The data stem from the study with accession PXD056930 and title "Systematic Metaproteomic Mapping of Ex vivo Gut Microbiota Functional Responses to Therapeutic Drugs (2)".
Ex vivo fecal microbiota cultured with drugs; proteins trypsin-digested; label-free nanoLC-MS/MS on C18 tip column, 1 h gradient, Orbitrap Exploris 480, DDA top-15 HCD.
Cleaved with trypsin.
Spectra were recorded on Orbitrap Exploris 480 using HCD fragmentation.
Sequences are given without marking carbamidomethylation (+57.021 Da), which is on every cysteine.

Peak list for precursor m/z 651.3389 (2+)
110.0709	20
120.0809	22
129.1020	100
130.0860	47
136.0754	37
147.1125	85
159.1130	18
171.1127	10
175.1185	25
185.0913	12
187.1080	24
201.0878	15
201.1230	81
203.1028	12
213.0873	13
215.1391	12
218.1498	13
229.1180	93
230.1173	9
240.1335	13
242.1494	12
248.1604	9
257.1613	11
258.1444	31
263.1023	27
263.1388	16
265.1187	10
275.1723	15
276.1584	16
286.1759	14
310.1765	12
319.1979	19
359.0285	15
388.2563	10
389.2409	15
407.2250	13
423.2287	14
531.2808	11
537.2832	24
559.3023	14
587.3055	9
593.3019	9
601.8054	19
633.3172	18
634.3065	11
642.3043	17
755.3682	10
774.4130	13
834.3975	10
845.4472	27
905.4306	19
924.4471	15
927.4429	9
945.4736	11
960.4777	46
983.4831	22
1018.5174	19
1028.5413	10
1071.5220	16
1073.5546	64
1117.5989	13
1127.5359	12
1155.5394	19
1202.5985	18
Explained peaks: [(129.10, "y1-H2O"), (130.09, "y1-NH3"), (147.11, "y1"), (185.09, "internal-PD-CO"), (201.12, "a2"), (213.09, "internal-PD"), (218.15, "y2"), (229.12, "b2"), (319.20, "y3"), (423.23, "y8 2+"), (531.28, "y5"), (537.28, "y10 2+"), (601.81, "y11 2+"), (774.41, "y7"), (845.45, "y8"), (960.48, "y9"), (983.48, "b9"), (1073.55, "y10"), (1202.60, "y11")]
Proposed peptide: VELDASRPDTAK
Confidence in the match: high, 99%
Not ruled out: -
PTMs: none
Elemental formula: C54H92N16O21
Bond coverage: 9 of 11
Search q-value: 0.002
Neutral mass: 1300.663 Da